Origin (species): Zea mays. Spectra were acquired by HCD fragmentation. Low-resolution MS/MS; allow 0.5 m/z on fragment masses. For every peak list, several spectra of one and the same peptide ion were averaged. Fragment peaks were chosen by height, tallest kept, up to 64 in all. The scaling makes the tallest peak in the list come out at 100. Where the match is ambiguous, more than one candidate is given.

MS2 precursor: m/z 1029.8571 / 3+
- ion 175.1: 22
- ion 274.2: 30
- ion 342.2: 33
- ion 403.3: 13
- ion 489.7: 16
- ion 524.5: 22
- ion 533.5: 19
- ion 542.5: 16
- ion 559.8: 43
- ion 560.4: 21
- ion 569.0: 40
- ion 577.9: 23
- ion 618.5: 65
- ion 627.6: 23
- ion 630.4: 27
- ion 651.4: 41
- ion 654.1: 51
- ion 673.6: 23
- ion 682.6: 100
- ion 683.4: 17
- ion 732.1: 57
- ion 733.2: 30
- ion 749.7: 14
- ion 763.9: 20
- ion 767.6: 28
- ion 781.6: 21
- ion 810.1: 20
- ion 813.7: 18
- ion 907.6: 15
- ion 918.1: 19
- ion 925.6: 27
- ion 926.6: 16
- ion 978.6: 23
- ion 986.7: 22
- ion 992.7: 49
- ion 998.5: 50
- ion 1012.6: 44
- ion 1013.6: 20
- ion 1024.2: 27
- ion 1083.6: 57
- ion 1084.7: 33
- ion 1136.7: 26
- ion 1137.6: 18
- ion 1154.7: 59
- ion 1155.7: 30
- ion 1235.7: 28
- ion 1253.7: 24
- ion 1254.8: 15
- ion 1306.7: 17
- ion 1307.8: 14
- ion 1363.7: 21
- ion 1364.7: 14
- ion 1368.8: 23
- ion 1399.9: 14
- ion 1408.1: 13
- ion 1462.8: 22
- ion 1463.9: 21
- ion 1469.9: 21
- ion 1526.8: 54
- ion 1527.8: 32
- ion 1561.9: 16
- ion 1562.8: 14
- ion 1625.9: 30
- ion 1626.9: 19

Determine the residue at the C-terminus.
That is arginine (R).

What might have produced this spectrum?
RGGAPPDQQASAVAGVVGTDVAASGTHGAVEVR
Posterior probability: 99%

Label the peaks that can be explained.
175.1 y1, 274.2 y2, 342.2 b4, 403.3 y3, 533.5 b11++, 542.5 y11++, 569.0 b12++, 577.9 y12++, 618.5 b13++ or y20+++, 627.6 y13++, 630.4 y6, 651.4 b7, 654.1 b14++, 682.6 b15++, 732.1 b16++, 763.9 y16++, 767.6 y7, 781.6 b17++, 810.1 b18++, 813.7 y17++, 907.6 b9 or y9-H2O, 918.1 b20++ or y20-H2O++, 925.6 y9, 926.6 y9 iso1, 978.6 b10, 1012.6 y10, 1013.6 y10 iso1, 1024.2 p-H2O+++, 1083.6 y11, 1084.7 y11 iso1, 1136.7 b12 or y12-H2O, 1154.7 y12, 1155.7 y12 iso1, 1235.7 b13, 1253.7 y13, 1254.8 y13 iso1, 1306.7 b14, 1307.8 b14 iso1, 1363.7 b15, 1364.7 b15 iso1, 1368.8 y14, 1408.1 b31++, 1462.8 b16, 1463.9 b16 iso1, 1469.9 y15, 1526.8 y16, 1527.8 y16 iso1, 1561.9 b17, 1562.8 b17 iso1, 1625.9 y17, 1626.9 y17 iso1

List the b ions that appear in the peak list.
b4, b7, b10, b11, b12, b13, b14, b15, b16, b17, b18 and b31.

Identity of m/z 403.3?
What appears at m/z 403.3 is y3, namely the last 3 residues (EVR), charge 1+.

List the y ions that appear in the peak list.
y1, y2, y3, y6, y7, y9, y10, y11, y12, y13, y14, y15, y16 and y17.